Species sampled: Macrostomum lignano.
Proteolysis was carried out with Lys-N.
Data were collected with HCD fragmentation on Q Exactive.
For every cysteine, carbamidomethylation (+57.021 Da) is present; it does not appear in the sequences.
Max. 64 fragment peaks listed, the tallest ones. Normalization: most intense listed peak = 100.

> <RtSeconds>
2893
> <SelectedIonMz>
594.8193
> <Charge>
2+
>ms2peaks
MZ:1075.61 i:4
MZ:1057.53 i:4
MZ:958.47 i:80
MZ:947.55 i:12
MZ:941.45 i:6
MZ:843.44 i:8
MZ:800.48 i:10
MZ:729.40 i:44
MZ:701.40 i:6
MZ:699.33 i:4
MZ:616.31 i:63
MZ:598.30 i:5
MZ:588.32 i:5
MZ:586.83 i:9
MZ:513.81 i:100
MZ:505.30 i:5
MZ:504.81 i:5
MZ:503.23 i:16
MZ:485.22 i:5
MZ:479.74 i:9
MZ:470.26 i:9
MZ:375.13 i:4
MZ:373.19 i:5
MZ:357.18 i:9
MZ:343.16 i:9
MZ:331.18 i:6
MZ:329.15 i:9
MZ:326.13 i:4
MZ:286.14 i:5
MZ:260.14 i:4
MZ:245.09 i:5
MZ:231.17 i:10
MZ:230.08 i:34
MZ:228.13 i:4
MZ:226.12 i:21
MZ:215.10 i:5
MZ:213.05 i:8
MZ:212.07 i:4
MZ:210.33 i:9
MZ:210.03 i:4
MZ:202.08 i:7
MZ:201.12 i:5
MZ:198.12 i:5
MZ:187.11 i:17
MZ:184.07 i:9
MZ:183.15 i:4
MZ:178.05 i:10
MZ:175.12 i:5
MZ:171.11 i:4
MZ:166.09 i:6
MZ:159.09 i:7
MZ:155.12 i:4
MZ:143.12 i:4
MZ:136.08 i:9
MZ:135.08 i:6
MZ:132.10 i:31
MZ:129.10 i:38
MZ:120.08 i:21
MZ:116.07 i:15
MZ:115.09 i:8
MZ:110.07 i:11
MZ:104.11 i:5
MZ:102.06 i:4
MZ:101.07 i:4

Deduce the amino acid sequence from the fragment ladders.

Converting the precursor at m/z 594.8193 (2+) to neutral mass gives 1187.624 Da.

b ladder, starting at 1.007 for a proton, read from the N-terminus:
b2 260.14: +259.13 = maybe K + M; order not shown
b3 331.18: +71.04 = A
b5 503.23: +172.05 = maybe D + G; order not shown
b6 616.31: +113.08 = L/I
b7 729.40: +113.09 = L/I
b8 843.44: +114.04 = N
b9 958.47: +115.03 = D
b10 1057.53: +99.06 = V
Beyond the last b ion, up to the whole peptide (MH+, less water): 113.09 = L/I

Result: <259.13>A<172.05>LLNDVL, incomplete where a mass is shown. L is written for L/I.

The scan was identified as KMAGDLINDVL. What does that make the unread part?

KM accounts for the 259.13 gap (calc. 259.135).
GD accounts for the 172.05 gap (calc. 172.048).
The whole peptide comes to 1187.622 Da, against 1187.624 measured.

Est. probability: 99%
Fragment ions:
m/z 958.47: b9
m/z 616.31: b6
m/z 729.40: b7
m/z 132.10: y1
m/z 503.23: b5
m/z 231.17: y2
m/z 329.15: NDV internal
m/z 343.16: IND internal
m/z 479.74: b9++
m/z 357.18: AGDL internal
m/z 843.44: b8
m/z 331.18: b3
m/z 701.40: a7
m/z 941.45: b9-NH3
m/z 485.22: b5-H2O
m/z 286.14: GDL internal
m/z 598.30: b6-H2O
m/z 588.32: a6
m/z 260.14: b2
m/z 375.13: MAGD internal
m/z 1057.53: b10